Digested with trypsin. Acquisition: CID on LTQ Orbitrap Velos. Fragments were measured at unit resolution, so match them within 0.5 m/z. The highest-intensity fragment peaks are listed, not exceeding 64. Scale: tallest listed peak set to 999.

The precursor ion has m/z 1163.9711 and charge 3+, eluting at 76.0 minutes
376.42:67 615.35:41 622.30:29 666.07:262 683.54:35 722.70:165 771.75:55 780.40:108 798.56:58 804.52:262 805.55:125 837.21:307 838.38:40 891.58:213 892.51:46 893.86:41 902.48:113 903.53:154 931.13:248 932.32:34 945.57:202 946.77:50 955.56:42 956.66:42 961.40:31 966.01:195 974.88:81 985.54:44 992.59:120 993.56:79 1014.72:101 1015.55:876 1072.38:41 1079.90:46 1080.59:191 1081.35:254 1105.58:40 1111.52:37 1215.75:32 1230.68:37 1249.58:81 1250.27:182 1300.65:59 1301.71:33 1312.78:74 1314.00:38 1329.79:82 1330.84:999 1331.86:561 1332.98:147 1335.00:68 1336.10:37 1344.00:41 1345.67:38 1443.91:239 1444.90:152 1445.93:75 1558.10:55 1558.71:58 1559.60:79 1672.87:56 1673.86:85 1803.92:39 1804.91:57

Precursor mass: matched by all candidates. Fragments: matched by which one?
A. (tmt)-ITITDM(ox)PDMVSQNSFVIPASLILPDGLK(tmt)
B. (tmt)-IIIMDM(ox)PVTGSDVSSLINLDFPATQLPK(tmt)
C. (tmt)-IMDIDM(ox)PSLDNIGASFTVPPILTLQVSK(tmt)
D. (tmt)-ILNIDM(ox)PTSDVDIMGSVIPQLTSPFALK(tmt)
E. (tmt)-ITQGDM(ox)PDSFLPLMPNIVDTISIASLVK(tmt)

D
Count the b and y ions that match: 2 for A, 3 for B, 1 for C, 19 for D and 4 for E.

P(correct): 99%
Assignments: 1330.84 y_10 | 1331.86 y_10 isotope | 837.21 b_13 2+ | 666.07 y_10 2+ | 804.52 y_5 | 931.13 b_15 2+ | 1443.91 y_11 | 891.58 y_6 | 945.57 b_6 | 1080.59 b_18 2+ | 722.70 y_11 2+ | 1444.90 y_11 isotope | 805.55 y_5 isotope | 992.59 y_7 | 902.48 b_14 2+ | 780.40 b_12 2+ or b_5-H2O | 1249.58 b_21 2+ | 974.88 b_16 2+ | 993.56 y_7 isotope | 1312.78 y_10-H2O | 376.42 y_1 | 798.56 b_5 | 1672.87 b_13 | 946.77 b_6 isotope | 892.51 y_6 isotope | 1105.58 y_8 | 1803.92 b_14 | 1345.67 b_10 | 1230.68 b_9 | 683.54 b_4